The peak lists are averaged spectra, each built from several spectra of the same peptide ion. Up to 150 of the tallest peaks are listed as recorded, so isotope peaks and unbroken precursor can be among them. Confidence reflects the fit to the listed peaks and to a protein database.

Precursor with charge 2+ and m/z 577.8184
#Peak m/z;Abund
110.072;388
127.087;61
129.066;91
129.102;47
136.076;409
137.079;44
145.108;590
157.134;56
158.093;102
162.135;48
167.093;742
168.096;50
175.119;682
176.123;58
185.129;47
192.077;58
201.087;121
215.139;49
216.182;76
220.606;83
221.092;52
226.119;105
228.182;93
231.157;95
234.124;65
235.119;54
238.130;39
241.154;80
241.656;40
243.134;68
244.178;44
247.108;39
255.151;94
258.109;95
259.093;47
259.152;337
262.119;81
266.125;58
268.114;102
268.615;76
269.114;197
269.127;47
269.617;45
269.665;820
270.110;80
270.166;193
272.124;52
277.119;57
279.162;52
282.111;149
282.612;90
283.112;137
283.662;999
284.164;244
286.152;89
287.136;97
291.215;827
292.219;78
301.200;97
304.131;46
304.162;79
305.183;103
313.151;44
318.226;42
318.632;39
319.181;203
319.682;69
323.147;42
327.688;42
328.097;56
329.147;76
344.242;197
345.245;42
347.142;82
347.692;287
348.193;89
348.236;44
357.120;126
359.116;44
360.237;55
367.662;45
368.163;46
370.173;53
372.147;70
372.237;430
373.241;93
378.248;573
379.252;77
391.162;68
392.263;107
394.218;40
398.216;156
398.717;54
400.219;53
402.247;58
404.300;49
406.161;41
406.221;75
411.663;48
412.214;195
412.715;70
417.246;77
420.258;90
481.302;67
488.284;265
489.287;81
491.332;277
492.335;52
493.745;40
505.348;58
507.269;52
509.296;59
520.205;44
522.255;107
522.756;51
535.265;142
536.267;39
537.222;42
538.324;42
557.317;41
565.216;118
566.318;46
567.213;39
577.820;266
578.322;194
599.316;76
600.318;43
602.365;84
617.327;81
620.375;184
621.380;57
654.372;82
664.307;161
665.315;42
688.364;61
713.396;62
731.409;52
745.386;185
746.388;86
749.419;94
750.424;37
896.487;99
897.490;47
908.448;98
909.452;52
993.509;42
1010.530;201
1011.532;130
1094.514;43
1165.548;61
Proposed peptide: [+144.1021]-NFEELSK[+144.1021]
Assignment confidence: 99%
Mods: an iTRAQ 4-plex tag on the N-terminus and an iTRAQ 4-plex tag on K7 | Source protein: Falcilysin (FLN, Q76NL8) | Organism: Plasmodium falciparum
Peak assignments:
145.108  whole tag
231.157  a1
259.152  b1
291.215  y1
292.219  y1 iso1
360.237  y2-H2O
378.248  y2
379.252  y2 iso1
406.161  internal FEE
406.221  b2
491.332  y3
492.335  y3 iso1
507.269  a3
535.265  b3
536.267  b3 iso1
577.820  p 2+
578.322  p 2+ iso1
602.365  y4-H2O
620.375  y4
621.380  y4 iso1
664.307  b4
665.315  b4 iso1
731.409  y5-H2O
749.419  y5
750.424  y5 iso1
896.487  y6
897.490  y6 iso1

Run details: The sample comes from Plasmodium falciparum. The data were collected using HCD fragmentation.